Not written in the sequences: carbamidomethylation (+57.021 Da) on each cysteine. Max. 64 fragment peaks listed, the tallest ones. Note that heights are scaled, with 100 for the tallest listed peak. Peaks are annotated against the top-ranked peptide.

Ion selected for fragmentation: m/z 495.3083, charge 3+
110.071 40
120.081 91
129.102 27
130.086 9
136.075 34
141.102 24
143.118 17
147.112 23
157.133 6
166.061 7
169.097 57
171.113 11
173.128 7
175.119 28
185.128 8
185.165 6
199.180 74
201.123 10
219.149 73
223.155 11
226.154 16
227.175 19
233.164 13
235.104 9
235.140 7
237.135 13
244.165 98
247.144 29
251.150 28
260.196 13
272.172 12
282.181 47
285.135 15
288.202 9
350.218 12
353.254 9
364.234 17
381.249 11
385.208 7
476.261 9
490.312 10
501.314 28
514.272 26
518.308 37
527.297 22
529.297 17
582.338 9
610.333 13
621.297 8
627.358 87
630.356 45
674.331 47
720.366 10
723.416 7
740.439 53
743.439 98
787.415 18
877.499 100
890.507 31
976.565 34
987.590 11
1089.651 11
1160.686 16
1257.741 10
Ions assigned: 110.071 is imm. H, 175.119 is y1, 199.180 is a2, 227.175 is b2, 272.172 is y2, 282.181 is internal LPA, 350.218 is internal IVH, 364.234 is internal HII, 381.249 is internal PAIV, 514.272 is y4, 518.308 is internal PAIVH, 610.333 is y5-NH3, 627.358 is y5, 723.416 is y6-NH3, 740.439 is y6, 877.499 is y7, 976.565 is y8, 1089.651 is y9, 1160.686 is y10, 1257.741 is y11
Ranked matches:
1) ILPAIVHIINQPR: 99%
Molecular formula: C69H118N20O16; Calculated monoisotopic mass: 1482.9035 Da; Precursor mass error: -0.3 ppm; Explained intensity: 38%; Cleavages seen: 10 of 12; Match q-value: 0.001; Observed mass: 1482.903 Da

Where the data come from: The study's record names Spodoptera frugiperda and Trichoplusia ni. Recorded for this sample: strain: Sf21; material: cells; extract: tryptic peptides, high pH reversed-phase prefractionated; method: MaxQuant Andromeda peak list, HCD FTMS. Cleavage enzyme: trypsin. Fragments with a clear isotope pattern were recalculated as singly charged ions.